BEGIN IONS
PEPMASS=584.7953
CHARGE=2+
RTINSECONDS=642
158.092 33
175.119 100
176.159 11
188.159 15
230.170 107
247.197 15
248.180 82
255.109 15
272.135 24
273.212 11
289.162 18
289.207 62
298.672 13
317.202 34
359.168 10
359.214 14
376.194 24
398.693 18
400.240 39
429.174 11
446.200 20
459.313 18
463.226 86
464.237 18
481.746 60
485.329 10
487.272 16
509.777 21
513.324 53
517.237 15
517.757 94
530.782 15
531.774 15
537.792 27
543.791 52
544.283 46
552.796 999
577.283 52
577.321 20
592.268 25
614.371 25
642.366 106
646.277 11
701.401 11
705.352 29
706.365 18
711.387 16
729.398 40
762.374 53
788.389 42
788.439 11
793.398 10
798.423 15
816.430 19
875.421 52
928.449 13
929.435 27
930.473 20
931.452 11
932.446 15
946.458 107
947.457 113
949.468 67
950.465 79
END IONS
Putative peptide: [+229.1629]-SM[+15.9949]LESSNR [99%]
Mods: a TMT 6/10/11-plex tag on the N-terminus and oxidation on M2
Error: +0.3 ppm
Taxon: Rattus norvegicus
Stretches of unproven order: none
Ion assignments:
* 552.796 = parent-CH4SO 2+
* 230.170 = tag ion
* 642.366 = b4-CH4SO
* 175.119 = y1
* 463.226 = y4
* 289.207 = a1
* 513.324 = b3-CH4SO
* 788.389 = y7-CH4SO
* 729.398 = b5-CH4SO
* 400.240 = b2-CH4SO
* 317.202 = b1
* 158.092 = y1-NH3
* 705.352 = y6
* 592.268 = y5
* 376.194 = y3
* 272.135 = y2-NH3
* 446.200 = y4-NH3
* 577.321 = b3
* 930.473 = b7-CH4SO
* 816.430 = b6-CH4SO
* 464.237 = b2
* 289.162 = y2
* 706.365 = b4
* 793.398 = b5
* 359.168 = y3-NH3

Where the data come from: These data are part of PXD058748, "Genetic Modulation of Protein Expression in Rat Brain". The sample derives from Rattus norvegicus. Experimental condition: material: whole brain. The digesting enzyme was trypsin. How were the spectra acquired? On Orbitrap Fusion, using HCD.